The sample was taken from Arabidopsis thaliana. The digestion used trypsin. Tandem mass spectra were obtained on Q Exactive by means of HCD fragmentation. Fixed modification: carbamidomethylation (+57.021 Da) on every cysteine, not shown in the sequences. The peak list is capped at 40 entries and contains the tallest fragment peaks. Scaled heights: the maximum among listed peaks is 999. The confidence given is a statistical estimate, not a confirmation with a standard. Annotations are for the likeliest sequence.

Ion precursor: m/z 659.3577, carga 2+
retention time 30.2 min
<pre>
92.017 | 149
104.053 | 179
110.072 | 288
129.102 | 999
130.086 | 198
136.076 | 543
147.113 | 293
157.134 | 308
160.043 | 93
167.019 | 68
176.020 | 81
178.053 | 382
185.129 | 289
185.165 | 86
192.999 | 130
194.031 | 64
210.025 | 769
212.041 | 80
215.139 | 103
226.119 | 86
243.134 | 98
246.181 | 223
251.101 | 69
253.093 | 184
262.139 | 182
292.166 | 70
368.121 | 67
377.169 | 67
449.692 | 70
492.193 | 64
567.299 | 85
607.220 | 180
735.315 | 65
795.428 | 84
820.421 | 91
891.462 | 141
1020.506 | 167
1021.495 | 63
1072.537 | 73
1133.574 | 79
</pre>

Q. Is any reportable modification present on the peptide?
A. No.

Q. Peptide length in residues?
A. Length: 12 residues.

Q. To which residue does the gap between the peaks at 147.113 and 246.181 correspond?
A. It works out to 99.068, which fits valine (V) (residue mass 99.068).

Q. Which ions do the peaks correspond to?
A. 129.102 (y1-H2O) | 157.134 (a2) | 147.113 (y1) | 185.129 (b2) | 246.181 (y2) | 130.086 (y1-NH3) | 104.053 (imm M) | 1020.506 (y9) | 891.462 (y8) | 820.421 (y7) | 567.299 (y10 2+) | 1133.574 (y10) | 1072.537 (b10)

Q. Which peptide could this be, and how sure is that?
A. ALIEAMEKADVK
Conf.: firm, 99%

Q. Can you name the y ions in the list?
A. y1, y2, y7, y8, y9 and y10.

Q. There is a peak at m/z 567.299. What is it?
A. Ion: y10 2+. m/z: 567.299. Corresponds to the last 10 residues (IEAMEKADVK), charge 2+.

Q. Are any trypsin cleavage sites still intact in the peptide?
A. The number of missed sites is 1: after K8.